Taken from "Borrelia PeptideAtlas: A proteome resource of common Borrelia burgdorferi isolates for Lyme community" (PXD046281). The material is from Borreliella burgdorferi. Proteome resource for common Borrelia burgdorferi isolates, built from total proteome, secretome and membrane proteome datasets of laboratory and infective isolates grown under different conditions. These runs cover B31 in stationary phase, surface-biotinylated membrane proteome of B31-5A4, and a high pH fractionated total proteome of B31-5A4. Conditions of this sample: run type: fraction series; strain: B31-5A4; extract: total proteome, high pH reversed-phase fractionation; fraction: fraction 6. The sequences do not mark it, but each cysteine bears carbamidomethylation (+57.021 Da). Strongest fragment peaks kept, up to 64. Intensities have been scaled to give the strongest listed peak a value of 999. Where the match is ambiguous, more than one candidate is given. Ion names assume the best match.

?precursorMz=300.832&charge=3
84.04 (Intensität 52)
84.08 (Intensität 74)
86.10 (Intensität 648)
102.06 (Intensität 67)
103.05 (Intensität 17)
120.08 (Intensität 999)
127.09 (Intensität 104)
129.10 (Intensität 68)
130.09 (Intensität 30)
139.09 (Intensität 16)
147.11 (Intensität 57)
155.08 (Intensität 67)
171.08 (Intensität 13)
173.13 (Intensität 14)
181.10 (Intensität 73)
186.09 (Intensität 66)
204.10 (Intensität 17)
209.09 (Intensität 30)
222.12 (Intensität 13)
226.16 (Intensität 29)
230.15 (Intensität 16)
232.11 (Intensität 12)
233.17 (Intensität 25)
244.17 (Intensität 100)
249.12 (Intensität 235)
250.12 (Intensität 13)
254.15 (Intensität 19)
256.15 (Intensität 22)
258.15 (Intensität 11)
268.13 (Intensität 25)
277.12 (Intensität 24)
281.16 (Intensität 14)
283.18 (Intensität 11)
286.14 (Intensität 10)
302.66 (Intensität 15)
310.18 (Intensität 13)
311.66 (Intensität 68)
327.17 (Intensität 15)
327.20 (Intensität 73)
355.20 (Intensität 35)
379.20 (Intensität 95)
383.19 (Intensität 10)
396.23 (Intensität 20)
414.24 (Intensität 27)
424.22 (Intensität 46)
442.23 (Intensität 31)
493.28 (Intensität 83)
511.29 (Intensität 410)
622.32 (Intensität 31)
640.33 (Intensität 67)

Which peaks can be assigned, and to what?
[(147.11, "y1 +K"), (244.17, "y5(2+)"), (171.08, "b1 +[+42.0106]-Q"), (640.33, "b5"), (129.10, "y1-H2O"), (130.09, "y1-NH3"), (622.32, "b5-H2O"), (84.04, "imm. E-H2O"), (84.08, "imm. K-NH3"), (86.10, "imm. L/I"), (102.06, "imm. E")]

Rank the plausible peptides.
[+42.0106]-QENIIGGK
ID confidence: high, 95%

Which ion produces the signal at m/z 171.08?
The signal at m/z 171.08 is annotated b1: the first residue (Q), charge 1+.

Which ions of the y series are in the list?
y1 and y5.